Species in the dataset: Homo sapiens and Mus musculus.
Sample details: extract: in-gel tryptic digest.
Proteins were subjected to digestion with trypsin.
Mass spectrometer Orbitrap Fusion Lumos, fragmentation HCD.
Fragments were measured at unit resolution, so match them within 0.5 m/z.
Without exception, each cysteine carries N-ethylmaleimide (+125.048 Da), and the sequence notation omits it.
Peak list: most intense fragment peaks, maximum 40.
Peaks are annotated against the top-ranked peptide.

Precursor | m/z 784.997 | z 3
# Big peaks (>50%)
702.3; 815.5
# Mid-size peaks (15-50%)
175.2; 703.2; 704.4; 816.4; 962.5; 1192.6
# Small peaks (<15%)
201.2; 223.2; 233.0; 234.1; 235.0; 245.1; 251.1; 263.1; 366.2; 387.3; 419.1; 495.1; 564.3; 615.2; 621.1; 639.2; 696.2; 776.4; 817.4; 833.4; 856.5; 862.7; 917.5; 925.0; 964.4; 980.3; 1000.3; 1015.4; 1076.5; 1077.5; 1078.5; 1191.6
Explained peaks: y1+ at 175.2; y3+ at 387.3; y4+ at 615.2; y5+ at 702.3; y6+ at 815.5; y7+ at 962.5; y8+ at 1076.5; y9+ at 1191.6; b2+ at 251.1; b3+ at 366.2; b4+ at 495.1; b6+ at 639.2; b9+ at 1015.4; b12++ at 696.2; b2-H2O+ at 233.0; b5-H2O+ at 564.3; a2+ at 223.2; y5+ M+1 at 703.2; y6+ M+1 at 816.4; y8+ M+1 at 1077.5
Suggested sequence: YSDESGNM[Oxidation]DFDNFISCLVR, 99%
Molecular formula: C100H145N25O37S2
Calculated monoisotopic mass: 2351.9675 Da
Explained intensity: 69%
Backbone bonds with an ion: 13 of 18
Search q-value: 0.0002
Species: Homo sapiens
Precursor neutral mass: 2351.969 Da
Stretches of unproven order: Y1-S2, S5-G6, N7-D9, L17-V18